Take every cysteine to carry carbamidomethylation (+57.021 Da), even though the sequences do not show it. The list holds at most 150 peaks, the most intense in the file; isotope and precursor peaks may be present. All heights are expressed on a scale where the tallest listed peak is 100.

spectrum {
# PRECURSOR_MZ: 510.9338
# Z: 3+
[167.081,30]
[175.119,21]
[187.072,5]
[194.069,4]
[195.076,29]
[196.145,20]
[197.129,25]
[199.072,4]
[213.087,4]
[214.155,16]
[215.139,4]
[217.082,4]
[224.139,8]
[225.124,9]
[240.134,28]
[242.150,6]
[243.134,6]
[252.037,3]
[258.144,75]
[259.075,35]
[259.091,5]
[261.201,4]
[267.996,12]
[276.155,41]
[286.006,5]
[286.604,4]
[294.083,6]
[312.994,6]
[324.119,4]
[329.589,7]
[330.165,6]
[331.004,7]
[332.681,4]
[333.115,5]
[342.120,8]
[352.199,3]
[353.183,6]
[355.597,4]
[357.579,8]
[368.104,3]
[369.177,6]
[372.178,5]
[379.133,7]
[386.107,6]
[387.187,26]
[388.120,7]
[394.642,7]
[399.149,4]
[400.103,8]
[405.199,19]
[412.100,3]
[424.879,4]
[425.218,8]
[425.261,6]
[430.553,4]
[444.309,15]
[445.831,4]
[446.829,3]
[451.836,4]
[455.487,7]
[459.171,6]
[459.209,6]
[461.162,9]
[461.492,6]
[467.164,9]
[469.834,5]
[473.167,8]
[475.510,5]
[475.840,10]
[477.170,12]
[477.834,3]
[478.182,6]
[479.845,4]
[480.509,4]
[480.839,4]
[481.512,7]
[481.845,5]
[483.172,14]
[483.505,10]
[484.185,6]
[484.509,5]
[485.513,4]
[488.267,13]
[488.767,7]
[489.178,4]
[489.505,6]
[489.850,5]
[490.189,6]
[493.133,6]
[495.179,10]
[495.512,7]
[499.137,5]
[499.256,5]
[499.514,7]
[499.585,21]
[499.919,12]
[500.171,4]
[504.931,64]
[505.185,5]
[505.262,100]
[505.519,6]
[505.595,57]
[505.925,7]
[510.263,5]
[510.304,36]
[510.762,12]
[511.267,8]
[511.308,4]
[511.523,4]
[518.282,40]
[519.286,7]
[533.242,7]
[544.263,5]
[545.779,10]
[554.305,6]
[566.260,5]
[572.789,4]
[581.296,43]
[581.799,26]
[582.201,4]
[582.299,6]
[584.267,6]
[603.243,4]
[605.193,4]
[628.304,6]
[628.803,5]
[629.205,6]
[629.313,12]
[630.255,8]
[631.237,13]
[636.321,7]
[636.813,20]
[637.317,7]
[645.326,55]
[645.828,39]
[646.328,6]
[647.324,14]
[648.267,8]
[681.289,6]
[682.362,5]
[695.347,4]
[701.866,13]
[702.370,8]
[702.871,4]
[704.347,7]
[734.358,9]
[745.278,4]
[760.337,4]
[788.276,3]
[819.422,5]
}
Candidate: QLQADRHQEHIR
Confidence: 99%
Also possible: none
Monoisotopic mass: 1529.7811 Da | Cleavages seen: 10 of 11 | Source protein: DNA repair protein RAD50 (RAD50, Q92878) | Location: 354-365 | Organism: Homo sapiens | Measured neutral mass: 1529.780 Da | Residues the ladder does not order: H10-I11
Peaks accounted for: 505.262 -> precursor-NH3+++; 504.931 -> precursor-H2O+++; 505.595 -> precursor-NH3+++ isotope; 645.326 -> y10++; 581.296 -> y9++; 645.828 -> y10++ isotope; 581.799 -> y9++ isotope; 175.119 -> y1; 636.813 -> y10-NH3++; 214.155 -> a2; 701.866 -> y11++; 488.267 -> y7++; 545.779 -> y8++; 225.124 -> b2-NH3; 702.370 -> y11++ isotope; 224.139 -> b2-H2O; 425.218 -> b7++; 637.317 -> y10-NH3++ isotope; 488.767 -> y7++ isotope; 636.321 -> y10-H2O++; 505.925 -> precursor-NH3+++ 2nd isotope; 425.261 -> y3; 582.299 -> y9++ 2nd isotope; 646.328 -> y10++ 2nd isotope; 242.150 -> b2; 554.305 -> y4; 353.183 -> b3-NH3; 819.422 -> y6; 682.362 -> y5; 332.681 -> y5-H2O++; 572.789 -> y9-NH3++; 695.347 -> b6-NH3; 702.871 -> y11++ 2nd isotope; 430.553 -> y10+++; 352.199 -> b3-H2O

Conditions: The analysed material came from Homo sapiens. Recorded for this sample: material: purified recombinant MRN complex with ATM and DNA; strain: Expi293F (expression host); treatment: BS3 crosslinking with 80 bp dsDNA, ATP and ATM; extract: in-gel trypsin digest. Proteins were digested with trypsin. For these measurements the instrument was Orbitrap Exploris 480. Fragment m/z values are singly charged equivalents where a charge could be assigned, and as recorded otherwise.